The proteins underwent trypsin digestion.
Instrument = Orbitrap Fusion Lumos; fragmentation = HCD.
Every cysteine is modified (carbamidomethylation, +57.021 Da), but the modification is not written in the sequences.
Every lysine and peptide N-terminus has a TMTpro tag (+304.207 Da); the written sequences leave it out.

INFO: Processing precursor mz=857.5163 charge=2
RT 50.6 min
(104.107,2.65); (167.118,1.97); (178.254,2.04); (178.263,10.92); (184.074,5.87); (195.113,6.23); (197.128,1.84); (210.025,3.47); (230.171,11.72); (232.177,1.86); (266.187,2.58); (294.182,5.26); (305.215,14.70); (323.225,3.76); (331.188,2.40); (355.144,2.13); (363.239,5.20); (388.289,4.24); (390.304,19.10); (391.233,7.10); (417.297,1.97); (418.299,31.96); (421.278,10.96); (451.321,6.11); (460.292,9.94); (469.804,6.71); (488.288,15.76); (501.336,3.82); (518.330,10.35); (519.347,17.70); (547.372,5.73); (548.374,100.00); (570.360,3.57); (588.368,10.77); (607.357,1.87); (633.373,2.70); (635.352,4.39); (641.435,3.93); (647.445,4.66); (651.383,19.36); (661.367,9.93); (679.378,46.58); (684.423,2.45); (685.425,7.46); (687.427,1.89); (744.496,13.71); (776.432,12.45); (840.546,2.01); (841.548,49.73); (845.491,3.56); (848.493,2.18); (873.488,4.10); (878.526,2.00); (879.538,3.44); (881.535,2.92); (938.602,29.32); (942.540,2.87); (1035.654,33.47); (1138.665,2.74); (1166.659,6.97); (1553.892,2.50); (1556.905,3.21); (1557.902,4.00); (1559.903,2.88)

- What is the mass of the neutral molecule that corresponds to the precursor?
  1713.018 Da, which is the difference m/z − 1.00728 multiplied by 2.

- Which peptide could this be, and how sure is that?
  * ITCPPPPVPK | 99%

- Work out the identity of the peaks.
  167.118 internal PP-CO; 195.113 internal PP; 197.128 internal PV; 294.182 internal PPV; 305.215 tag ion; 355.144 internal CPP; 390.304 a(1); 391.233 internal PPPV; 418.299 b(1); 421.278 y(5)^2; 451.321 y(1); 469.804 y(6)^2; 488.288 internal PPPPV; 501.336 b(2)-H2O; 518.330 y(7)^2; 519.347 b(2); 548.374 y(2); 647.445 y(3); 651.383 a(3); 661.367 b(3)-H2O; 679.378 b(3); 744.496 y(4); 776.432 b(4); 841.548 y(5); 845.491 a(5); 873.488 b(5); 938.602 y(6); 1035.654 y(7); 1138.665 a(8); 1166.659 b(8)

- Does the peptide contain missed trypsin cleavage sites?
  Zero missed sites.

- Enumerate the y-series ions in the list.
  y1, y2, y3, y4, y5, y6 and y7.

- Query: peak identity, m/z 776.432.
  The signal at m/z 776.432 is annotated b(4): the first 4 residues (ITCP), charge 1+.

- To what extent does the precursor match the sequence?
  The calculated m/z equals 857.5145; accordingly, the error equals +2.1 ppm.